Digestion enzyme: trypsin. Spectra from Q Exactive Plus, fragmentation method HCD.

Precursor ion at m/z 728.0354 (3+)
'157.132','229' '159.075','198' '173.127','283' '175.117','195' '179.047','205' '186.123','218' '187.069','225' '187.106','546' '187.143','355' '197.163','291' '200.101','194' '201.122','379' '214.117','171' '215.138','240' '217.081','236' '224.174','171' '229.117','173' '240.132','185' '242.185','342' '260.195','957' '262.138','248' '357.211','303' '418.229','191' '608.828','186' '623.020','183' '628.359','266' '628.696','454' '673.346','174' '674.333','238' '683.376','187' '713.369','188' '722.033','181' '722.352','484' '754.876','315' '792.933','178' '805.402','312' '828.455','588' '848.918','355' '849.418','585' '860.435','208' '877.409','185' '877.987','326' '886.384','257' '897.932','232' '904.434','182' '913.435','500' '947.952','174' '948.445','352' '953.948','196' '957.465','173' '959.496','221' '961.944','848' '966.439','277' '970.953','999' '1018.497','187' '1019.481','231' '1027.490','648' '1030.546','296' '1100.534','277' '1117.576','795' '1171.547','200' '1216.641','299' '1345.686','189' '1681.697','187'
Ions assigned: y2 at 260.20, y7 at 860.44, y8 at 959.50, y9 at 1030.55, y10 at 1117.58, y11 at 1216.64, y11++ at 608.83, y12 at 1345.69, y12++ at 673.35, y13++ at 754.88, y14++ at 805.40, y15++ at 848.92, y16++ at 913.44, y17++ at 970.95, y18++ at 1027.49, b2 at 242.19, b3 at 357.21, b6 at 674.33, b8 at 966.44, b17++ at 961.94, b18++ at 1018.50, y16-H2O++ at 904.43, b2-H2O at 224.17, p-H2O+++ at 722.03, p-NH3+++ at 722.35, internal-SA at 159.08, internal-EG at 187.07, internal-VS at 187.11, internal-LN[Deamidated]-CO at 201.12, internal-ES at 217.08, internal-LN[Deamidated] at 229.12, y15++ isotope at 849.42
Candidates, best first: {"KLN[Deamidated]ESTYEVSAVREGEELK": "99%"}
Modifications: deamidation on N3 | Molecular formula: C93H152N24O36 | Matched intensity: 61% | Observed mass: 2181.084 Da | Residues the ladder does not order: R13-E17